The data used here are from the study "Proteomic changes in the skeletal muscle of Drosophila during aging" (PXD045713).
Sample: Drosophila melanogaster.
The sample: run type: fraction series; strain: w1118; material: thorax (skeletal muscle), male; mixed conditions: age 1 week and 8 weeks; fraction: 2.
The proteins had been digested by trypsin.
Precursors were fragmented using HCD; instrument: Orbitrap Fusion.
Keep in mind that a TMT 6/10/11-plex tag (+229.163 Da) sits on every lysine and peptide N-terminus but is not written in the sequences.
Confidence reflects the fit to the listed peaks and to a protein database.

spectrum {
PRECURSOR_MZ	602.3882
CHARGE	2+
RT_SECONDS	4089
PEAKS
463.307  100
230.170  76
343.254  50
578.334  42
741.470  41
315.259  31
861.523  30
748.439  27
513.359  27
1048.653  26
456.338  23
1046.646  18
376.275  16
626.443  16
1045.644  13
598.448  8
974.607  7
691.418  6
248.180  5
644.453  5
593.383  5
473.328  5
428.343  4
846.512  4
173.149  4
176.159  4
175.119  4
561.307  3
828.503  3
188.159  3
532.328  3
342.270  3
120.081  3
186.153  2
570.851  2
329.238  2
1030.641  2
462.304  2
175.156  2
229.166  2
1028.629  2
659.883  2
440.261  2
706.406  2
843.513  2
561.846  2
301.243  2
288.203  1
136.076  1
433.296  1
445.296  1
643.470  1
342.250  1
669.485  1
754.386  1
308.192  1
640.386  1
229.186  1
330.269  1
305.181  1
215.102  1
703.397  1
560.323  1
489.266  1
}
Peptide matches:
1. IIGIDSK, moderate
2. LIGIDSK, very low
3. LIGLDSK, very low
I/L variants: identical fragment masses.
Precursor neutral mass: 1202.762 Da
Fragment ions for the leading candidate: {"y1": 376.28, "y2": 463.31, "y3": 578.33, "y4": 691.42, "y5": 748.44, "y6": 861.52, "b1": 343.25, "b2": 456.34, "b3": 513.36, "b4": 626.44, "b5": 741.47, "b6": 828.50, "y2-H2O": 445.30, "y3-H2O": 560.32, "y3-NH3": 561.31, "y6-H2O": 843.51, "a1": 315.26, "a2": 428.34, "a4": 598.45, "p-H2O++": 593.38, "intact tag": 230.17}